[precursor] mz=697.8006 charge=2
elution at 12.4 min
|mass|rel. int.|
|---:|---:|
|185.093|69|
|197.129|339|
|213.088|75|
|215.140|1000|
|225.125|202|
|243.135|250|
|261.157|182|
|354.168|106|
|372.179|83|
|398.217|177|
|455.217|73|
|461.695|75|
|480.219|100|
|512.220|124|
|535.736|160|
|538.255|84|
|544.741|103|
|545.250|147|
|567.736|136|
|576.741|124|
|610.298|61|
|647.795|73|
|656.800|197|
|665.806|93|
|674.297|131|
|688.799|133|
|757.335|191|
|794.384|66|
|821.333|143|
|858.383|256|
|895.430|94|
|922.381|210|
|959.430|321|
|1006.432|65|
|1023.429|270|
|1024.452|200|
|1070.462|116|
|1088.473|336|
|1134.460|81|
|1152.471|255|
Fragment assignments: 261.157 is y2+, 398.217 is y3+, 545.250 is y4+, 674.297 is y5+, 821.333 is y6+, 922.381 is y7+, 461.695 is y7++, 1023.429 is y8+, 512.220 is y8++, 1152.471 is y9+, 576.741 is y9++, 243.135 is b2+, 372.179 is b3+, 1134.460 is b9+, 610.298 is y5-CH4SO+, 757.335 is y6-CH4SO+, 858.383 is y7-CH4SO+, 959.430 is y8-CH4SO+, 480.219 is y8-CH4SO++, 1088.473 is y9-CH4SO+, 544.741 is y9-CH4SO++, 225.125 is b2-H2O+, 354.168 is b3-H2O+, 455.217 is b4-H2O+, 215.140 is a2+, 665.806 is prec-CH4SO++, 688.799 is prec-H2O++
First choice: EIETTM(ox)EM(ox)HNK [0.99]
Mods: oxidation on M6 and oxidation on M8 | Chemical formula: C55H91N15O23S2 | Error: +0.9 ppm | Intensity explained: 76% | Cleavages seen: 8 of 10 | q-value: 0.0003

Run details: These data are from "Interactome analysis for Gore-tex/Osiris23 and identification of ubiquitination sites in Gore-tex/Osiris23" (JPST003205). Taxonomy: Drosophila melanogaster. Sample details: strain: Schneider 2 (S2) cells; material: cultured cells; medium: Sf-900II serum-free medium. Digestion: trypsin.